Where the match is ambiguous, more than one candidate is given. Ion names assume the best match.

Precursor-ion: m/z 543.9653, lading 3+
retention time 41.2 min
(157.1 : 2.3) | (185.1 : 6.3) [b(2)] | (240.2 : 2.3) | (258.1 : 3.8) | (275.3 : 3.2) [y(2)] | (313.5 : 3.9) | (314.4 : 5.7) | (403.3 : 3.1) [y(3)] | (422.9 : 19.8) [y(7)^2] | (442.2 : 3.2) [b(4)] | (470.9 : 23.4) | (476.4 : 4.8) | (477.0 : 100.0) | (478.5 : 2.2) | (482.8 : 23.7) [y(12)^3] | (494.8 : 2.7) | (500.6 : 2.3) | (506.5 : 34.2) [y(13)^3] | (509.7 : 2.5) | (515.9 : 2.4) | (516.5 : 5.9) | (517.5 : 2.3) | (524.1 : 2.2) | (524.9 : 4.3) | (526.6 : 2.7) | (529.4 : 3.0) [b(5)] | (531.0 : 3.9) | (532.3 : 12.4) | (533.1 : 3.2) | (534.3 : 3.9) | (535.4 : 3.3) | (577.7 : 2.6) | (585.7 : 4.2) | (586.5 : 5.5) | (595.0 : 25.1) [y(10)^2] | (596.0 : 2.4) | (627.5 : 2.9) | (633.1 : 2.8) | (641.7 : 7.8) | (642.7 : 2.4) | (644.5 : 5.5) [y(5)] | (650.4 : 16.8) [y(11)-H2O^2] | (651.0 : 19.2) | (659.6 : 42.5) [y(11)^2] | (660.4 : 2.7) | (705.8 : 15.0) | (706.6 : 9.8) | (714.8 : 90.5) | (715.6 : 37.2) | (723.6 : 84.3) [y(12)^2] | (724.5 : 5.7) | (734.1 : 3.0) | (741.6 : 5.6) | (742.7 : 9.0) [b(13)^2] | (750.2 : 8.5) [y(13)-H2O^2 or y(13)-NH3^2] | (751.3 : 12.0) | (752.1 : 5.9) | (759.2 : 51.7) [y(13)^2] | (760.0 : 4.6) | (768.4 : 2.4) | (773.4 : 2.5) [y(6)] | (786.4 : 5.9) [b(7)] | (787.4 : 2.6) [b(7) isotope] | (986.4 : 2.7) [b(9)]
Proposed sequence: LAQESKEAEQLKQK (0.99)
Chemical formula: C69H120N20O25
Theoretical neutral mass: 1628.8733 Da
Mass error: +0.4 ppm
Share of listed intensity explained: 44%
Backbone bonds with an ion: 11 of 13
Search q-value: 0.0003
Protein match: peptide-methionine (S)-S-oxide reductase (KIW84_053492, A0A9D5ADC8)
Location: 133-146
Precursor neutral mass: 1628.874 Da

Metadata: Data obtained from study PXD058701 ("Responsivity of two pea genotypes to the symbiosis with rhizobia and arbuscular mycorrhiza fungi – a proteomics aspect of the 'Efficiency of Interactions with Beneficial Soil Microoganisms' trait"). In terms of species, the sample is from Lathyrus oleraceus. The sample: strain: k-3358 (low responsive); material: root; treatment: non-inoculated control; time: 4 weeks growth; medium: non-sterile soil. Cleaved with trypsin. Run on LTQ Orbitrap, fragmented with CID. Fragment m/z values are accurate only to about 0.5.